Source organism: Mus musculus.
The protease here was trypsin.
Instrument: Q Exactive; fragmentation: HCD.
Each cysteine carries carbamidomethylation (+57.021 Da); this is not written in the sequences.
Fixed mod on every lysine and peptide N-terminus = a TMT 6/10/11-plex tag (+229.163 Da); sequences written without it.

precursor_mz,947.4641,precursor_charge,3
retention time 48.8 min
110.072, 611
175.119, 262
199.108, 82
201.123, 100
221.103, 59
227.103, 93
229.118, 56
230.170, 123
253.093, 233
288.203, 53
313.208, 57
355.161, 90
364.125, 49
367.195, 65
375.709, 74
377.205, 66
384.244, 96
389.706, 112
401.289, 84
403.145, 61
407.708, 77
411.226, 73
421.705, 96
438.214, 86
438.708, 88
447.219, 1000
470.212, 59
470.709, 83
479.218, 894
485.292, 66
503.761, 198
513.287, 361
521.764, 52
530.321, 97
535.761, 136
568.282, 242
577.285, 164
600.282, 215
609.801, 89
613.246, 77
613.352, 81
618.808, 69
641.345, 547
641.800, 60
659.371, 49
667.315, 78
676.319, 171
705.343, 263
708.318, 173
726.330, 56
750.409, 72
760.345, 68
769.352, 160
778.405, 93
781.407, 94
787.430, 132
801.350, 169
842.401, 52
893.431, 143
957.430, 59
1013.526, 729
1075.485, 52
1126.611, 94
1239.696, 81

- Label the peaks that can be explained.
  110.072: H immonium
175.119: y1
199.108: int. PE-CO
201.123: int. DL-CO
227.103: int. PE
229.118: int. DL
230.170: cleaved tag
253.093: int. HD
288.203: y2
355.161: int. PEQ
377.205: b1
384.244: b2-CH4SO
401.289: y3
403.145: int. TDAD
421.705: b5++
470.212: b6-H2O++
470.709: b6-NH3++
479.218: b6++
513.287: b3-CH4SO
535.761: b7++
577.285: b3
600.282: b8++
613.246: int. PEQEE
641.345: b4-CH4SO
641.800: b9-H2O++
659.371: y5
705.343: b4
708.318: b10++
726.330: int. PEQEEI
778.405: b5-CH4SO
787.430: y6
801.350: b12++
842.401: b5
893.431: b6-CH4SO
957.430: b6
1013.526: y8
1126.611: y9
1239.696: y10

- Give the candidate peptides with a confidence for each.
  M[Oxidation]AEQHDLETDADLLPEQEEIIR (confidence 99%)

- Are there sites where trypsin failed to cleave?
  None present.

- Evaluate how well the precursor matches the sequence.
  m/z (calc) = 947.4656; error = -1.5 ppm.

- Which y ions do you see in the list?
  y1, y2, y3, y5, y6, y8, y9 and y10.

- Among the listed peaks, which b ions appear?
  b1, b3, b4, b5, b6, b7, b8, b10 and b12.